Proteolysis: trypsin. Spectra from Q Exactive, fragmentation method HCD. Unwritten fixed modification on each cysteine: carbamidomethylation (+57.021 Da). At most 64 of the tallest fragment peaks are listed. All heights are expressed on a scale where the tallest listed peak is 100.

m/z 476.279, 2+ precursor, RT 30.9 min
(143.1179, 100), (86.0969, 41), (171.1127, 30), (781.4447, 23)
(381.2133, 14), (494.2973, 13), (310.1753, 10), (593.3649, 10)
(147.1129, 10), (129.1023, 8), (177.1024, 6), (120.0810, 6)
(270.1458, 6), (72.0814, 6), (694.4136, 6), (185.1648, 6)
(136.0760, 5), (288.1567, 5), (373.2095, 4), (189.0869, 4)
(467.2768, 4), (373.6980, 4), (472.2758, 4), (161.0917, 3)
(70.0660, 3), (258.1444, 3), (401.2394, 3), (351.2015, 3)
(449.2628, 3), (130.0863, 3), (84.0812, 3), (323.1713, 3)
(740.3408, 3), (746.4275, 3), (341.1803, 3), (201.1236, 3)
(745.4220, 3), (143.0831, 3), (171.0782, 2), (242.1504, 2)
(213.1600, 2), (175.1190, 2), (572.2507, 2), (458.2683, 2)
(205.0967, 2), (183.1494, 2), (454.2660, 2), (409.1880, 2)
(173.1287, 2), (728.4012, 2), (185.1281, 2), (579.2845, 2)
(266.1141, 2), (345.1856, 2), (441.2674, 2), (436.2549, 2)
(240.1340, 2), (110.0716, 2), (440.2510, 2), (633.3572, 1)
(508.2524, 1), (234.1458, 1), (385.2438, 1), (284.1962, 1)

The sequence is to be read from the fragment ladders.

The 2+ precursor ion, m/z 476.279, has neutral mass 950.543 Da.

Stepping through the y ions from the C-terminus, beginning from water plus a proton (19.018):
y1 147.1129: +128.0951 = K
y2 310.1753: +163.0624 = Y
y3 381.2133: +71.0380 = A
y4 494.2973: +113.0840 = L/I
y5 593.3649: +99.0676 = V
y6 694.4136: +101.0487 = T
y7 781.4447: +87.0311 = S
What remains between the final y ion and the whole peptide (MH+)? 170.11 = a gap, perhaps A + V, or G + L/I

Start at 1.007 (a proton) and follow the b series from the N-terminus:
b2 171.1127: +170.1054 = a gap, perhaps A + V, or G + L/I
b3 258.1444: +87.0317 = S

Partial sequence: <gap 170.1054>STVLAYK. L = Leu or Ile.

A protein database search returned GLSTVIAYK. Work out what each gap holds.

170.1054: GL, 170.106 by calculation
Calculated mass 950.544 Da; observed 950.543 Da.

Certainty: confident
Peaks accounted for:
  72.0814 Imm-V
  84.0812 Imm-K-NH3
  86.0969 Imm-L/I
  129.1023 y1-H2O
  130.0863 y1-NH3
  136.0760 Imm-Y
  143.1179 a2
  147.1129 y1
  161.0917 int(ST-CO)
  171.0782 int(ST-H2O)
  171.1127 b2
  173.1287 int(LS-CO)
  185.1281 int(IA)
  185.1648 int(VI-CO)
  189.0869 int(ST)
  201.1236 int(LS)
  213.1600 int(VI)
  240.1340 b3-H2O
  258.1444 b3
  270.1458 int(STV-H2O)
  284.1962 int(VIA)
  288.1567 int(STV)
  310.1753 y2
  341.1803 b4-H2O
  381.2133 y3
  385.2438 int(TVIA)
  401.2394 int(LSTV)
  440.2510 b5-H2O
  467.2768 p-H2O^2
  494.2973 y4
  593.3649 y5
  694.4136 y6
  781.4447 y7